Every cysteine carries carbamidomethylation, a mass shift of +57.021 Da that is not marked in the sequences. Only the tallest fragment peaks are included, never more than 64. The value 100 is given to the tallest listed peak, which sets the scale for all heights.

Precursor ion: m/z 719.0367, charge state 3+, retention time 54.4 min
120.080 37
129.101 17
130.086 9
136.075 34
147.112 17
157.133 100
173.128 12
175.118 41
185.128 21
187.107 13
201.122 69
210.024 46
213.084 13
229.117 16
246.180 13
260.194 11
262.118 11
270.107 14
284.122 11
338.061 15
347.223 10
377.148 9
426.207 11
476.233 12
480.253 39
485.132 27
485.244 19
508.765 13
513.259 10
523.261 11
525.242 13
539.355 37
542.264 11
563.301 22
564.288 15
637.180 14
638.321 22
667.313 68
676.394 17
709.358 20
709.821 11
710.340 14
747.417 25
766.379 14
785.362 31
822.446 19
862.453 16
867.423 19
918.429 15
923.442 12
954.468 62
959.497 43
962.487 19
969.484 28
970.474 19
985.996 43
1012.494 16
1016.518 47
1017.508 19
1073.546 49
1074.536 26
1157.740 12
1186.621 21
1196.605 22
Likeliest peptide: AITGASHAIM(+15.99)IGGPDAISETVK - 0.99
PTMs: oxidation on M10
Calculated monoisotopic mass: 2154.0991 Da
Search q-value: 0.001
Precursor neutral mass: 2154.088 Da
Termini: one end was not made by the enzyme
Fragment ions: a(2) 157.133; int. IS 201.122; y(11) 1073.546; y(10) 1016.518; y(20)^2 985.996; y(9) 959.497; y(9)^2 480.253; b(10) 969.484; y(7) 747.417; y(5) 563.301; b(13) 1196.605; b(7) 638.321; y(12) 1186.621; b(2) 185.128; b(8) 709.358; b(9) 822.446; b(10)^2 485.244; y(1) 147.112; y(6) 676.394; y(1)-18 129.101; y(8) 862.453; int. GPD 270.107; int. PD 213.084; y(2) 246.180; y(10)^2 508.765; int. IS-28 173.128; b(10)-18^2 476.233; int. PDA 284.122; y(3) 347.223; y(1)-17 130.086

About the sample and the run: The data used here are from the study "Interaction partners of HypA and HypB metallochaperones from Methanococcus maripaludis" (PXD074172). Taxonomy: Methanococcus maripaludis. Conditions of this sample: material: Strep-Tactin affinity-purified protein complexes. Proteins were digested with trypsin. Spectra from Orbitrap Fusion Lumos.